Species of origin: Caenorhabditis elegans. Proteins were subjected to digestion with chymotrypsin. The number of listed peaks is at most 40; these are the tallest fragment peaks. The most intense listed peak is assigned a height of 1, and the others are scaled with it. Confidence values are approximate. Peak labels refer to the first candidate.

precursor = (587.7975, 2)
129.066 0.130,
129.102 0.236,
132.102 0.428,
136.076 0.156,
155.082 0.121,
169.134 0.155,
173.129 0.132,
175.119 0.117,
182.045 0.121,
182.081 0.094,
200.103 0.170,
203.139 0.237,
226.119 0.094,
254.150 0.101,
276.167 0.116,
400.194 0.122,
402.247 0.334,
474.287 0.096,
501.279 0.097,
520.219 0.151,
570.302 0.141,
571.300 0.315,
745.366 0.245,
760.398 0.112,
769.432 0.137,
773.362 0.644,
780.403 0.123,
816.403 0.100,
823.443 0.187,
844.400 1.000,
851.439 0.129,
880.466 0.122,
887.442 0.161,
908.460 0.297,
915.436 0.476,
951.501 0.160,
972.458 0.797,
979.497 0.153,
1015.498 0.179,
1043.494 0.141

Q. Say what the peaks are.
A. 132.102 y1; 203.139 y2; 520.219 b4; 773.362 b7; 844.400 b8; 915.436 b9; 972.458 b10; 1043.494 b11; 780.403 b8-CH4SO; 851.439 b9-CH4SO; 908.460 b10-CH4SO; 979.497 b11-CH4SO; 745.366 a7; 816.403 a8; 887.442 a9; 1015.498 a11; 129.066 internal AG; 155.082 internal PG; 200.103 internal AAG; 254.150 internal PGV

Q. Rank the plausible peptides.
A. {"DM[Oxidation]TRPGVAAGAL": 0.99}